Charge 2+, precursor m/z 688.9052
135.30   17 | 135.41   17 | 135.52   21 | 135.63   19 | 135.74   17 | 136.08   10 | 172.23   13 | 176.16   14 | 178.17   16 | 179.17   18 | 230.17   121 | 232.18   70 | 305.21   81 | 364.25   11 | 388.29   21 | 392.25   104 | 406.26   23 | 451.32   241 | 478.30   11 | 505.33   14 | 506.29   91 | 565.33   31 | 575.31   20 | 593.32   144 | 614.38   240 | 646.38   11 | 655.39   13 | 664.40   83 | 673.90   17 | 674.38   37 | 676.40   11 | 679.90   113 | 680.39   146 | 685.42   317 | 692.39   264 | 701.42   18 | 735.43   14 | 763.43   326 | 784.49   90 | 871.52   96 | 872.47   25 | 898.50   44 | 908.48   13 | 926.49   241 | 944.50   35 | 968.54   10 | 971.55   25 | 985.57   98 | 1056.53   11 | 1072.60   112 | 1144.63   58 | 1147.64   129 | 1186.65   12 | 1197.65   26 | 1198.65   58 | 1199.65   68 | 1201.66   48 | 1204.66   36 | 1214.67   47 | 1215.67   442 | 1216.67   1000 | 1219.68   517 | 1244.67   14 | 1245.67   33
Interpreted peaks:
- 763.43: b5
- 685.42: y3
- 692.39: b4
- 451.32: y1
- 926.49: b6
- 614.38: y2
- 680.39: precursor-NH3++
- 593.32: b3
- 679.90: precursor-H2O++
- 392.25: b1
- 985.57: y6
- 871.52: y5
- 506.29: b2
- 784.49: y4
- 664.40: a4
- 305.21: tag ion
- 898.50: a6
- 674.38: b4-H2O
- 565.33: a3
- 575.31: b3-H2O
- 735.43: a5
- 908.48: b6-H2O
- 478.30: a2
- 364.25: a1
- 136.08: imm. Y
- 968.54: y6-NH3
Best match: (tmtpro)-SNSVAYK(tmtpro)
ID confidence: almost certain, 99%
Alternative assignments: -
Molecular formula: C49[13C]14H103N11[15N]4O18 | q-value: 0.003 | Source protein: Protein SCAI (Scai, Q8C8N2) | Protein's organism: Mus musculus

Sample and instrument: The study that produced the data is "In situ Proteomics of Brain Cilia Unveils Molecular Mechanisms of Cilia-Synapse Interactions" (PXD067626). The material is from Mus musculus. Experimental condition: extract: streptavidin-enriched biotinylated proteins; fraction: fraction 7. Proteins were subjected to digestion with trypsin. Precursor fragmentation: HCD.